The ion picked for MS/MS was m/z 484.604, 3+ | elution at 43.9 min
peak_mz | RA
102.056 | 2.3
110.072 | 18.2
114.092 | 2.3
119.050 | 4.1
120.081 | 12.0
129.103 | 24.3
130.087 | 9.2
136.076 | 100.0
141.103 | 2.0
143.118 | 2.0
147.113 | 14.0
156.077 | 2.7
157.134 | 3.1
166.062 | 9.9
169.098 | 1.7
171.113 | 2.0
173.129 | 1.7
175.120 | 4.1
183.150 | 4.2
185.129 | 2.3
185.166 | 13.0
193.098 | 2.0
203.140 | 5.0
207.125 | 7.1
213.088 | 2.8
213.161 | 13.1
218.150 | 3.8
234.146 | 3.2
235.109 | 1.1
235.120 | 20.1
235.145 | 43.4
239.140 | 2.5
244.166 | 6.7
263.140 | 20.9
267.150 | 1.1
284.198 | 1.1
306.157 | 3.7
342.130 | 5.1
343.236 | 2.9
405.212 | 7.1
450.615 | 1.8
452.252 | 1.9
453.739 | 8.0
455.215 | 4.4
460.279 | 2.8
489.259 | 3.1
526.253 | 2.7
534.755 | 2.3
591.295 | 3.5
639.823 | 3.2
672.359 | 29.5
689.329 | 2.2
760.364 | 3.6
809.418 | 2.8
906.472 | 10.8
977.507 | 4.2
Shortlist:
1. VYVLAPHPDELAK: secure
Modified residues: none
Chemical formula: C68H106N16O19
Theoretical neutral mass: 1450.7820 Da
Bond coverage: 8 of 12
Protein: Immunoglobulin heavy constant mu (IGHM, H9GZQ9)
Organism: Equus caballus
Measured neutral mass: 1450.790 Da
Termini: one end was not made by the enzyme
Stretches of unproven order: V1-Y2, V3-L4, P8-D9, E10-L11
Fragment annotation: 102.06: immonium E, 110.07: immonium H, 129.10: y1-H2O, 130.09: y1-NH3, 136.08: immonium Y, 141.10: internal-AP-CO, 147.11: y1, 157.13: internal-LA-CO, 169.10: internal-AP, 185.13: internal-LA, 185.17: internal-VL-CO, 207.13: internal-PH-CO, 213.09: internal-PD, 213.16: internal-VL, 218.15: y2, 235.12: internal-PH, 235.15: a2, 263.14: b2, 284.20: internal-VLA, 306.16: internal-APH, 342.13: internal-PDE, 405.21: y7++, 453.74: y8++, 455.22: internal-PDEL, 460.28: y4, 489.26: y9++, 526.25: internal-PDELA, 672.36: y6, 689.33: internal-PHPDEL, 809.42: y7, 906.47: y8, 977.51: y9

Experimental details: The sample was obtained from Equus caballus. Cleaved with trypsin. Tandem mass spectra were obtained on Q Exactive.